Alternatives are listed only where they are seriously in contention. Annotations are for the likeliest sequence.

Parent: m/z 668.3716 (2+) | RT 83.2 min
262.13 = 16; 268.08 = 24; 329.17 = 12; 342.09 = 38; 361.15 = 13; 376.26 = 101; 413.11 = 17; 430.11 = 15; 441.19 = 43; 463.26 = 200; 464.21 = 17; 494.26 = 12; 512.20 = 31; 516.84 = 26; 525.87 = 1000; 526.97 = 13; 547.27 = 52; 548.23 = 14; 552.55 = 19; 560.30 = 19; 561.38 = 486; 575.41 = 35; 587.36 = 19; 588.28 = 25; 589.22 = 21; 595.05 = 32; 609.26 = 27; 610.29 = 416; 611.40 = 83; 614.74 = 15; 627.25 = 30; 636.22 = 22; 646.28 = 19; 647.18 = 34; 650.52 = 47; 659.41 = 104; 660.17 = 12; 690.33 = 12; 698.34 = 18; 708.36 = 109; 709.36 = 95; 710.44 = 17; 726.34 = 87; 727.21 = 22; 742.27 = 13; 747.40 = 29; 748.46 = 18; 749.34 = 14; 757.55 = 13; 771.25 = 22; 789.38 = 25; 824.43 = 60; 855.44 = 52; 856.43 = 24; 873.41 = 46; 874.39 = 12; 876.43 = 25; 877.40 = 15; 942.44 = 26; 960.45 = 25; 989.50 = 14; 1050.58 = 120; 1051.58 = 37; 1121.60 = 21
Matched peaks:
m/z 525.87: y7²⁺
m/z 561.38: y8²⁺
m/z 610.29: y3
m/z 463.26: y2
m/z 1050.58: y7
m/z 708.36: b7-H2O
m/z 659.41: parent-H2O²⁺
m/z 376.26: y1
m/z 709.36: y4
m/z 726.34: b7
m/z 611.40: y3 M+1
m/z 824.43: y5
m/z 855.44: b8-H2O
m/z 873.41: b8
m/z 1051.58: y7 M+1
m/z 512.20: b5
m/z 627.25: b6
m/z 609.26: b6-H2O
m/z 942.44: b9-H2O
m/z 960.45: b9
m/z 268.08: b3-H2O
m/z 856.43: b8-H2O M+1
m/z 727.21: b7 M+1
m/z 1121.60: y8
m/z 464.21: y2 M+1
m/z 710.44: y4 M+1
m/z 874.39: b8 M+1
Rank 1: LTAPEDVFSK[TMT6plex]
Estimated probability: 99%
Other possibilities: n/a
Mods: a TMT 6/10/11-plex tag on K10; Formula: C58[13C]4H99N12[15N]O19; Calculated mass: 1334.7285 Da; Error: +0.1 ppm; Share of listed intensity explained: 80%; Cleavages seen: 7 of 9; Protein: Nuclear pore complex protein Nup205 (NUP205, Q92621); Protein positions: 1452-1461; Stretches of unproven order: L1-T2, P4-E5

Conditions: The sample was taken from Homo sapiens. Experimental condition: strain: SH-SY5Y; material: cell lysate; extract: streptavidin enrichment of probe-labelled proteins. Proteins were subjected to digestion with trypsin. Fragmentation: CID; instrument: Orbitrap Fusion Lumos. Fragment masses are of low resolution, good to about 0.5 m/z.